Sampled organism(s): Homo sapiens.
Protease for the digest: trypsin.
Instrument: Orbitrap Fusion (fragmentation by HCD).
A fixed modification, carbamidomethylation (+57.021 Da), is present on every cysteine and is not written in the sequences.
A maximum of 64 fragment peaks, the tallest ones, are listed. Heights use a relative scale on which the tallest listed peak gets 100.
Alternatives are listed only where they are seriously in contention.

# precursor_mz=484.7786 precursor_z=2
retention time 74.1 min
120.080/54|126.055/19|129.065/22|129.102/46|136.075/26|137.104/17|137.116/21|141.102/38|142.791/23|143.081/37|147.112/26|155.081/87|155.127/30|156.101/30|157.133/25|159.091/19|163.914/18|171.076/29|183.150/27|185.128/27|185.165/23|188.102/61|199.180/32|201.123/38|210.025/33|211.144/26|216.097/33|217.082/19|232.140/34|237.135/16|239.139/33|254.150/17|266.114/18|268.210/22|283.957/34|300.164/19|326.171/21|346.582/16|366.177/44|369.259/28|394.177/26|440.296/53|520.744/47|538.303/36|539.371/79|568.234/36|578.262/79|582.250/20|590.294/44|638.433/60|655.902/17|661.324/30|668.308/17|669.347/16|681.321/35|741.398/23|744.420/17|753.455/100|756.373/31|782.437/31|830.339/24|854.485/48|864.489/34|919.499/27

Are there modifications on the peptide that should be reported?
Yes. Modification(s): a heavy SILAC label on K9.

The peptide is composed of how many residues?
9 residues.

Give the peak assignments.
155.13 y1 | 268.21 y2 | 369.26 y3 | 440.30 y4 | 638.43 y6 | 753.46 y7 | 216.10 b2 | 137.12 y1-H2O | 188.10 a2

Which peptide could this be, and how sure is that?
NTDVVATLK(+8)
Certainty: 99%

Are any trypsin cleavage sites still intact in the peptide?
It has none.

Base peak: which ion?
The peak at m/z 753.455 is assigned to y7, which represents the last 7 residues (DVVATLK), charge 1+.